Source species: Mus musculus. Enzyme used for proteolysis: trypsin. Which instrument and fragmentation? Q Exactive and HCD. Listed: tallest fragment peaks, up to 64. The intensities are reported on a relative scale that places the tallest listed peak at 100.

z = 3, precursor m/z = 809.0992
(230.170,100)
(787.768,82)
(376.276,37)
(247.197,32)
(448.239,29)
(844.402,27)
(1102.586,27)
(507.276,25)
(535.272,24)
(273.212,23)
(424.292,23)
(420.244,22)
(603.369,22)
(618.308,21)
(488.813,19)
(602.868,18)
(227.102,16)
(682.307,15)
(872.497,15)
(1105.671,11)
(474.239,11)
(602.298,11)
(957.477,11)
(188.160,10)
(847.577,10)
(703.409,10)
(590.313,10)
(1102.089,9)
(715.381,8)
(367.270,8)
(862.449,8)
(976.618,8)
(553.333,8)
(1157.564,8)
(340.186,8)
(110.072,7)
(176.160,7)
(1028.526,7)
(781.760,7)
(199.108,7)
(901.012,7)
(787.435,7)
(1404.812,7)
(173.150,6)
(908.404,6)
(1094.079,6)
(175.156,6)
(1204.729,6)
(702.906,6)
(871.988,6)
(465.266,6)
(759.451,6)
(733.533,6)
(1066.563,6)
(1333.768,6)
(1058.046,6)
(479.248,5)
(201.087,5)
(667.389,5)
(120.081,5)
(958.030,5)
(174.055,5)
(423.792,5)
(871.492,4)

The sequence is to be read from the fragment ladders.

Precursor record: m/z 809.0992 | charge 3+ | neutral mass 2424.276 Da.

From a start of water plus a proton (19.018), the y ions read from the C-terminal end:
y1 376.276: +357.258 = K(+229.16)
y2 733.533: +357.257 = K(+229.16)
y3 847.577: +114.044 = N
y4 976.618: +129.041 = E
y5 1105.671: +129.053 = E
y6 1204.729: +99.058 = V
y7 1333.768: +129.039 = E
y8 1404.812: +71.044 = A
From the last y ion up to MH+: 1020.47 = an unassigned stretch

b series, reading in from the N-terminus, initial value a proton (1.007):
b ion 448.239: +447.232 = a gap that could be A + M(+15.99), or M + S, after taking off the terminal +229.16
b ion 535.272: +87.033 = S
b ion 682.307: +147.035 = M(+15.99)
b ion 908.404: +226.097 = a gap that could be E + P

The complement of y 1404.812 lies 113.07 from b 908.404: L/I

From these steps alone: [447.232 Da]SM[Oxidation][226.097 Da]LAEVEENK[TMT6plex]K[TMT6plex]. Any L could be I.

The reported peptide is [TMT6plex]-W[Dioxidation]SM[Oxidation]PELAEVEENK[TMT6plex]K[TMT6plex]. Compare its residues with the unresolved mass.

447.232 = [TMT6plex]-W[Dioxidation] (calculated 447.232)
226.097 = PE (calculated 226.095)
Its calculated mass is 2424.282 Da, and the precursor gives 2424.276.

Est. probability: 0.90
Peak assignments:
* 376.276 = y1
* 733.533 = y2
* 367.270 = y2++
* 847.577 = y3
* 424.292 = y3++
* 976.618 = y4
* 488.813 = y4++
* 1105.671 = y5
* 553.333 = y5++
* 1204.729 = y6
* 602.868 = y6++
* 1333.768 = y7
* 667.389 = y7++
* 1404.812 = y8
* 702.906 = y8++
* 759.451 = y9++
* 872.497 = y11++
* 448.239 = b1
* 535.272 = b2
* 682.307 = b3
* 908.404 = b5
* 618.308 = b3-CH4SO
* 844.402 = b5-CH4SO
* 1028.526 = b7-CH4SO
* 1157.564 = b8-CH4SO
* 420.244 = a1
* 507.276 = a2
* 787.768 = precursor-CH4SO+++
* 340.186 = int PEL
* 230.170 = whole tag
* 603.369 = y6++ isotope
* 703.409 = y8++ isotope